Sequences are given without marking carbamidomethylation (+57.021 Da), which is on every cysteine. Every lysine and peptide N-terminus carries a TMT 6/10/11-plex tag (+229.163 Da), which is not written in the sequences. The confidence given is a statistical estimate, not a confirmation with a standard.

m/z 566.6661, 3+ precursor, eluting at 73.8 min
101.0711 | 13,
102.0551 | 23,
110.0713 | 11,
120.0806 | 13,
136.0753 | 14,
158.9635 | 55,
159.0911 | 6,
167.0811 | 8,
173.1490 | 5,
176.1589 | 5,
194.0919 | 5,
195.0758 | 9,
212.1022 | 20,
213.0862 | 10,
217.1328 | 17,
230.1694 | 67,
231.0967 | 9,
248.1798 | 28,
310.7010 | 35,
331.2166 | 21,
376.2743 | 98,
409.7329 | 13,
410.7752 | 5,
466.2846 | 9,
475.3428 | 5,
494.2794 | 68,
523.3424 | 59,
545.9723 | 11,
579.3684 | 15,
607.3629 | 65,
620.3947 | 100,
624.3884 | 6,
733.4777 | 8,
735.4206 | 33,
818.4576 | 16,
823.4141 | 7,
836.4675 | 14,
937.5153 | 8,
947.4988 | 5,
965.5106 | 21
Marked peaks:
376.27 → y1 +K
523.34 → y2 +F
620.39 → y3 +P
310.70 → y3^2+
733.48 → y4 +L
331.22 → b1 +T
494.28 → b2 +Y
607.36 → b3 +I
735.42 → b4 +Q
836.47 → b5 +T
965.51 → b6 +E
818.46 → b5-H2O
947.50 → b6-H2O
466.28 → a2
579.37 → a3
937.52 → a6
213.09 → int TE-H2O
231.10 → int TE
101.07 → imm. Q
102.06 → imm. E
120.08 → imm. F
136.08 → imm. Y
230.17 → whole tag
Potential peptides:
#1 TYIQTELPFK, 99%
Modified residues: only the fixed ones
Chemical formula: C75[13C]8H130N14[15N]2O21
Matched intensity: 77%
Bond coverage: 9 of 9
Protein match: Protein Wiz (Wiz, O88286)
Taxon: Mus musculus

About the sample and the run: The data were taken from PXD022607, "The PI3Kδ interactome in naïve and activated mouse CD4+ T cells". Sample from Mus musculus. Sample conditions: material: CD4+ T cell blasts; extract: streptavidin affinity purification; mixed: p110δ-AviTag vs control pull-down, unstimulated vs TCR-stimulated. The protease here was trypsin. Spectra were recorded on Q Exactive Plus using HCD fragmentation.